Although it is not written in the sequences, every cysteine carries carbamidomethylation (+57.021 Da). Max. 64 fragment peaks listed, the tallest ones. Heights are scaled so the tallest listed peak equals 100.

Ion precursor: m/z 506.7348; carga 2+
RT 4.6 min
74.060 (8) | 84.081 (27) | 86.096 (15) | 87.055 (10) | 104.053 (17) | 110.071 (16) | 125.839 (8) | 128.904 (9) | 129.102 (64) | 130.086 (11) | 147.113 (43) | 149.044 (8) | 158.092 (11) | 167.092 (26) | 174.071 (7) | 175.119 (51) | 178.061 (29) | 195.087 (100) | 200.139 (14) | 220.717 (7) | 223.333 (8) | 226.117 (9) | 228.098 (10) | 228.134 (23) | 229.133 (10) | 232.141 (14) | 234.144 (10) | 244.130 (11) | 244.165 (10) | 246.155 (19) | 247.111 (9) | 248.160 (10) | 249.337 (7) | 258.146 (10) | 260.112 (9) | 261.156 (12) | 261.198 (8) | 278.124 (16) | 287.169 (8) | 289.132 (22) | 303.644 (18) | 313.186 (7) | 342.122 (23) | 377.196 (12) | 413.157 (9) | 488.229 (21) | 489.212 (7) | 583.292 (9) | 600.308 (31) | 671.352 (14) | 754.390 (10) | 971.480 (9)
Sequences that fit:
* GHM[+15.9949]APAGNNK [99%]
Formula: C40H65N15O14S | Theoretical neutral mass: 1011.4556 Da | Mass error: -0.6 ppm | Share of listed intensity explained: 50% | Cleavages seen: 5 of 9 | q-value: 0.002 | Protein match: Nuclease EXOG, mitochondrial (EXOG, Q9Y2C4) | Stretches of unproven order: G1-H2, P5-N8
Assignments: 84.08 imm K-NH3; 87.06 imm N; 104.05 imm M; 110.07 imm H; 129.10 y1-H2O; 130.09 y1-NH3; 147.11 y1; 167.09 a2; 195.09 b2; 226.12 internal-PAG; 244.13 y2-NH3; 261.16 y2; 278.12 b3-CH4SO; 342.12 b3; 413.16 b4; 600.31 y6; 671.35 y7

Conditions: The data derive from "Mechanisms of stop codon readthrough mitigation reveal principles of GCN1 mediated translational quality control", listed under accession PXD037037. The study's record names Caenorhabditis elegans and Homo sapiens. The sample was digested using trypsin. Data were collected with HCD fragmentation on Q Exactive HF.